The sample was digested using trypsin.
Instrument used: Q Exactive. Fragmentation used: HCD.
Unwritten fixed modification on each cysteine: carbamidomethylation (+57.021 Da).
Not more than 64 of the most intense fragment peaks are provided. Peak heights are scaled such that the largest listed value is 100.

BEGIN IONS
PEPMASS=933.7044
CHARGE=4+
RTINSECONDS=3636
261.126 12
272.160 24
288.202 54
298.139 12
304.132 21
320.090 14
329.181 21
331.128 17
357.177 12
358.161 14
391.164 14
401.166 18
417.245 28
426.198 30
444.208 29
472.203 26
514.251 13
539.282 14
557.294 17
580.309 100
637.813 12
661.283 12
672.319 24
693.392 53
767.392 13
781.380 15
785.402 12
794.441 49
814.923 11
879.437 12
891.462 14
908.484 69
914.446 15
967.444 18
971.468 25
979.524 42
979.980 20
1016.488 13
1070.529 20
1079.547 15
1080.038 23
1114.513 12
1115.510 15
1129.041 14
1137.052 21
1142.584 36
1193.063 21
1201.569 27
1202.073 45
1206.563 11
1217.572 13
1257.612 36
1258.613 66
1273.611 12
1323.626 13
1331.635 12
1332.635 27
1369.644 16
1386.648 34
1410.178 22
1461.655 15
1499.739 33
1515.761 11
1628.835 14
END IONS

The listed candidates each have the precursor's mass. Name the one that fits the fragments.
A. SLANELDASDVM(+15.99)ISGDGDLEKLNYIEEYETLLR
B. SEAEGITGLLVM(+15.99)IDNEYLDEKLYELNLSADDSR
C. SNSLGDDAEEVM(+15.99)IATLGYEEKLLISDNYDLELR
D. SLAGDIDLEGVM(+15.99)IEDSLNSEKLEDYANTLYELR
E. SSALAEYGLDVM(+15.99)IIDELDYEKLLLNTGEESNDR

It is D, SLAGDIDLEGVM(+15.99)IEDSLNSEKLEDYANTLYELR. How many b and y ions does each candidate match? 4 for A, 2 for B, 3 for C, 25 for D and 0 for E.

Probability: 0.99
Peak assignments:
261.126 int(M(+15.99)I)
272.160 b3
288.202 y2
304.132 int(GVM(+15.99))
329.181 b4
331.128 int(NSE)
357.177 int(LAGD)
358.161 int(DLE)
401.166 int(GDID)
417.245 y3
426.198 b5-H2O
444.208 b5
539.282 b6-H2O
557.294 b6
580.309 y4
672.319 b7
693.392 y5
767.392 b8-H2O
785.402 b8
794.441 y6
891.462 y7-NH3
908.484 y7
914.446 b9
971.468 b10
979.524 y8
1070.529 b11
1079.547 y18^2
1137.052 y19^2
1142.584 y9
1193.063 y20-NH3^2
1201.569 y20^2
1202.073 y20^2 iso1
1217.572 b12
1257.612 y10
1331.635 y22^2
1386.648 y11
1499.739 y12